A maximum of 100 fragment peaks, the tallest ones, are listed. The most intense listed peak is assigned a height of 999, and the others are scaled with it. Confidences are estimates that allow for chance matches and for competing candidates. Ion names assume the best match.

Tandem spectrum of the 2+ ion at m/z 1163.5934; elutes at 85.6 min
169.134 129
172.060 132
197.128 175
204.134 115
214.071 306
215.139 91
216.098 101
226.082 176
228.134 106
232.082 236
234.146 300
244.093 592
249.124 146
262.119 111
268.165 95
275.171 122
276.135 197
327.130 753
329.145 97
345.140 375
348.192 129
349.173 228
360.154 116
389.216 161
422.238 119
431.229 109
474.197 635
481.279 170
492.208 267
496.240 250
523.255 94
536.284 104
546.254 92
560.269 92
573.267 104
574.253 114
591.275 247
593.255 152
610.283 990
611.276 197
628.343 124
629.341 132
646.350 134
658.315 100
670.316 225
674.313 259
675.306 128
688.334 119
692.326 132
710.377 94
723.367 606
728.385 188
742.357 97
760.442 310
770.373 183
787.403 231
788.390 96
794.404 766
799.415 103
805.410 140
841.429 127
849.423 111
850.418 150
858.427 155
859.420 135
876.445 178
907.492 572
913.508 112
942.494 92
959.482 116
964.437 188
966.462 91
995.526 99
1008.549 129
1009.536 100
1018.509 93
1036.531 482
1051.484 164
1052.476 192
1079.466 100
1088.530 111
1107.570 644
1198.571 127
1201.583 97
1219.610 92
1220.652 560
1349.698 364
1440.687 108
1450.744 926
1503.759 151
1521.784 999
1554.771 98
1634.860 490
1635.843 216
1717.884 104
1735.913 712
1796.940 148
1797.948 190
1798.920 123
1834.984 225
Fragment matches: 234.146 y(2), 349.173 y(3), 496.240 y(4), 610.283 y(5), 723.367 y(6), 794.404 y(7), 907.492 y(8), 1036.531 y(9), 1107.570 y(10), 1220.652 y(11), 1349.698 y(12), 1450.744 y(13), 1521.784 y(14), 1634.860 y(15), 1735.913 y(16), 1834.984 y(17), 244.093 b(2), 345.140 b(3), 492.208 b(4), 591.275 b(5), 692.326 b(6), 805.410 b(7), 876.445 b(8), 1219.610 b(11), 593.255 y(5)-NH3, 1503.759 y(14)-H2O, 1717.884 y(16)-H2O, 226.082 b(2)-H2O, 327.130 b(3)-H2O, 474.197 b(4)-H2O, 573.267 b(5)-H2O, 574.253 b(5)-NH3, 674.313 b(6)-H2O, 675.306 b(6)-NH3, 787.403 b(7)-H2O, 788.390 b(7)-NH3, 858.427 b(8)-H2O, 859.420 b(8)-NH3, 959.482 b(9)-H2O, 1088.530 b(10)-H2O, 216.098 a(2), 197.128 internal TL-H2O, 215.139 internal TL, 228.134 internal IN, 249.124 internal TF, 262.119 internal NF, 348.192 internal TFV
Rank 1: NETFVTLATELAELAINFDSK
ID confidence: 99%
Chemical formula: C104H164N24O36
Precursor mass error: -0.8 ppm
Bond coverage: 18 of 20
Measured neutral mass: 2325.172 Da
Stretches of unproven order: N1-E2, S20-K21

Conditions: Taxonomy: Maribacter sp. MAR_2009_72. The sample: strain: MAR_2009_72 (DSM 29384); material: cells; medium: HaHa_100V with 0.3 g/L casamino acids; treatment: galactose; dose: 2 g/L; time: harvest at OD600 0.25. Protease used: trypsin. Run on Q Exactive HF, fragmented with HCD.